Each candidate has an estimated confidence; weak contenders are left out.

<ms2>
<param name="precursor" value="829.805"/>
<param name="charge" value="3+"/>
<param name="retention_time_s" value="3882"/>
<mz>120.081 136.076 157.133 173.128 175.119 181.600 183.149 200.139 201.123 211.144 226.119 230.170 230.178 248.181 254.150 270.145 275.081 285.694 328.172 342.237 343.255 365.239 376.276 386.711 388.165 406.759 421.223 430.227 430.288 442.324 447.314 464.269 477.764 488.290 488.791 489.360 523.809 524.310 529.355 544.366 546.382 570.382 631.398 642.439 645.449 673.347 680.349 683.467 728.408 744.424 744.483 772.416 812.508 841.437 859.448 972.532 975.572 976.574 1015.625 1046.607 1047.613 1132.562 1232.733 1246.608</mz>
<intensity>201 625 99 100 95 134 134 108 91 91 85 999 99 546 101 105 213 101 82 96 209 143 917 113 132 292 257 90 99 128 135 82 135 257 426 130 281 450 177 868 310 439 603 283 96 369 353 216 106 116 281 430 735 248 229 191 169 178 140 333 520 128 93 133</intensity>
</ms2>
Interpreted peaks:
m/z 230.170: intact tag
m/z 376.276: y1
m/z 388.165: internal-LC[+57.0215]N
m/z 430.288: y2-NH3
m/z 447.314: y2
m/z 544.366: y3
m/z 631.398: y4
m/z 673.347: b5
m/z 744.424: a6
m/z 744.483: y5
m/z 772.416: b6
m/z 841.437: b7-H2O
m/z 859.448: b7
m/z 972.532: b8
m/z 1132.562: b9
m/z 1246.608: b10
Proposed sequence: [+229.1629]-ANNSGVSLC[+57.0215]NLLSALISPAK[+229.1629]
Conf.: confident, 99%
Monoisotopic mass: 2486.3932 Da; Observed mass: 2486.393 Da; Order not shown by the fragments: A1-G5, L11-L15
Probably co-isolated: [+229.1629]-LVQIEYALAAVAGGAPSVGIK[+229.1629], charge 3, m/z 829.17; its peaks: b2 442.324, y2 489.360, y3 546.382, b3 570.382, y4 645.449, b4 683.467, b5 812.508, b6 975.572, b7 1046.607

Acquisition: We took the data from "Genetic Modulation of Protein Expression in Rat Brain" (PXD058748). The origin of the sample is Rattus norvegicus. Recorded for this sample: material: whole brain. Digestion was done with trypsin. Instrument: Orbitrap Fusion, HCD.